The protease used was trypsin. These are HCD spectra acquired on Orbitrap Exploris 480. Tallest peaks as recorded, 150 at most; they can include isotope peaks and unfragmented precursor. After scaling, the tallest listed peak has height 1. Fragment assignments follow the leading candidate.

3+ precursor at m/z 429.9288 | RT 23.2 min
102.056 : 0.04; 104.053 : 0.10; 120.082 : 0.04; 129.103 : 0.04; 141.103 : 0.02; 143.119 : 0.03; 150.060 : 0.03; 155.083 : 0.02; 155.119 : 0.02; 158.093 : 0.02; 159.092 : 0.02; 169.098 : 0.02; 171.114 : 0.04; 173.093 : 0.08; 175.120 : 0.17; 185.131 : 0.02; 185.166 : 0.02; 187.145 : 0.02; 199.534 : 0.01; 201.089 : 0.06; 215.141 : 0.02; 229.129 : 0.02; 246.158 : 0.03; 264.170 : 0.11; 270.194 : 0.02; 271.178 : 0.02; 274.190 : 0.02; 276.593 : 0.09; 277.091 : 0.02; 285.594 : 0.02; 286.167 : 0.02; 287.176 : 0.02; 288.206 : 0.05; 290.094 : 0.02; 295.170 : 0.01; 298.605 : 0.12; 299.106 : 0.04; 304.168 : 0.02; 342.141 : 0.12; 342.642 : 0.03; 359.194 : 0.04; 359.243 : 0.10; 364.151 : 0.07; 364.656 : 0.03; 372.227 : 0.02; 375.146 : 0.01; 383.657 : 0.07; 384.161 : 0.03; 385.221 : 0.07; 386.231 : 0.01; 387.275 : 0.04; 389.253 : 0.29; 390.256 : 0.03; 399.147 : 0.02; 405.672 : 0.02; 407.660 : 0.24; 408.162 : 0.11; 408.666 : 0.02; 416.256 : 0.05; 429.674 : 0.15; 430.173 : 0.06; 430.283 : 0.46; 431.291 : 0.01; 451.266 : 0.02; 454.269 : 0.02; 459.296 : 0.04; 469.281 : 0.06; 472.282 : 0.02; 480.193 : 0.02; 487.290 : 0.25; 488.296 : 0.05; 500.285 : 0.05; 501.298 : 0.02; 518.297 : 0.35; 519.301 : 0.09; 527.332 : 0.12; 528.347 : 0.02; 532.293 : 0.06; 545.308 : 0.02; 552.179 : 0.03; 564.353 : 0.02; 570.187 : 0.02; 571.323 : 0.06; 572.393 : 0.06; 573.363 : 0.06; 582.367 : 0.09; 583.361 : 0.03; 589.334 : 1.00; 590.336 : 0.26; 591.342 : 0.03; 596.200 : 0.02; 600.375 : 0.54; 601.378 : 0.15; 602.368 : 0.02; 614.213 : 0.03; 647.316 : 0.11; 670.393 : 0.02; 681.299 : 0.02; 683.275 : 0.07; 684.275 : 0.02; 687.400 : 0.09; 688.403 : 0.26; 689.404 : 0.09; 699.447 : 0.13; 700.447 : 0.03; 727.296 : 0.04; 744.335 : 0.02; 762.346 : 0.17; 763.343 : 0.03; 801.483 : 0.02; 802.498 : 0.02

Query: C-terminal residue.
Residue: arginine (R).

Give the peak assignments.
{"175.12": "y1", "288.21": "y2", "389.25": "y3", "518.30": "y4", "589.33": "y5", "295.17": "y5(2+)", "688.40": "y6", "801.48": "y7", "416.26": "b4", "487.29": "b5", "600.38": "b6", "699.45": "b7", "158.09": "y1-NH3", "270.19": "y2-H2O", "271.18": "y2-NH3", "372.23": "y3-NH3", "500.29": "y4-H2O", "571.32": "y5-H2O", "286.17": "y5-H2O(2+)", "670.39": "y6-H2O", "469.28": "b5-H2O", "582.37": "b6-H2O", "459.30": "a5", "143.12": "int. VA-CO", "171.11": "int. VA", "173.09": "int. AE-CO", "185.13": "int. AL", "187.15": "int. TL-CO", "201.09": "int. AE", "215.14": "int. TL", "359.19": "int. STVA", "102.06": "E immonium", "390.26": "y3 iso1", "488.30": "b5 iso1", "519.30": "y4 iso1", "590.34": "y5 iso1", "591.34": "y5 iso2", "601.38": "b6 iso1", "689.40": "y6 iso1", "700.45": "b7 iso1"}

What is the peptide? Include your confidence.
KSTVALVAETLR (99%)

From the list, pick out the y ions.
y1, y2, y3, y4, y5, y6 and y7.

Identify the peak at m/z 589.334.
m/z 589.334 is y5: the last 5 residues (AETLR), charge 1+.

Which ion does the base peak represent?
m/z: 589.334 | Ion: y5 | Description: the last 5 residues (AETLR), charge 1+